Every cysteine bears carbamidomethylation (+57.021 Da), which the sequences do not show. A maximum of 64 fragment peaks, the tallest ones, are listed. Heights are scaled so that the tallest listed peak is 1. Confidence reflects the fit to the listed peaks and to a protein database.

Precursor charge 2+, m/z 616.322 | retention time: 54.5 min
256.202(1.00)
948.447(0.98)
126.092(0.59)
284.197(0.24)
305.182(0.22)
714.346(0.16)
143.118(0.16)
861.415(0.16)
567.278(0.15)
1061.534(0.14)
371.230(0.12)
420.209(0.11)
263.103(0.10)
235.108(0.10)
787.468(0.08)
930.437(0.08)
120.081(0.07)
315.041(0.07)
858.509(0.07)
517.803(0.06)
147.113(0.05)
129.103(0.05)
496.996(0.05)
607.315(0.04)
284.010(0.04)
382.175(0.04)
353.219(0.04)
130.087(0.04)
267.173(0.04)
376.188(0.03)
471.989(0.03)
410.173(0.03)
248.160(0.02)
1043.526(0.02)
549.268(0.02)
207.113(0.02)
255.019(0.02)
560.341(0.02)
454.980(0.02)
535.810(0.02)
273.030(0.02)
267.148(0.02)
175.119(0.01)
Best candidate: [Acetyl]-KLSFFFDGTK [0.85]; alternatively K[Acetyl]LSFFFDGTK [0.10]
Modifications: acetylation on the N-terminus
Organism: Homo sapiens
Explained peaks, assuming the first:
256.202(1.00) = a2
948.447(0.98) = y8
126.092(0.59) = unassigned
284.197(0.24) = b2
305.182(0.22) = y3
714.346(0.16) = y6
143.118(0.16) = a1
861.415(0.16) = y7
567.278(0.15) = y5
1061.534(0.14) = y9
371.230(0.12) = b3
420.209(0.11) = y4
263.103(0.10) = int(FD)
235.108(0.10) = int(SF)
787.468(0.08) = unassigned
930.437(0.08) = y8-18
120.081(0.07) = imm. F
315.041(0.07) = unassigned
858.509(0.07) = unassigned
517.803(0.06) = unassigned
147.113(0.05) = y1
129.103(0.05) = y1-18
496.996(0.05) = unassigned
607.315(0.04) = p-18(2+)
284.010(0.04) = unassigned
382.175(0.04) = int(SFF)
353.219(0.04) = b3-18
130.087(0.04) = y1-17
267.173(0.04) = b2-17
376.188(0.03) = unassigned
471.989(0.03) = unassigned
410.173(0.03) = int(FFD)
248.160(0.02) = y2
1043.526(0.02) = y9-18
549.268(0.02) = y5-18
207.113(0.02) = int(SF-28)
255.019(0.02) = unassigned
560.341(0.02) = unassigned
454.980(0.02) = unassigned
535.810(0.02) = unassigned
273.030(0.02) = unassigned
267.148(0.02) = unassigned
175.119(0.01) = unassigned

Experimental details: The biological material was derived from Homo sapiens. Proteins were digested with trypsin. Precursors were fragmented using HCD.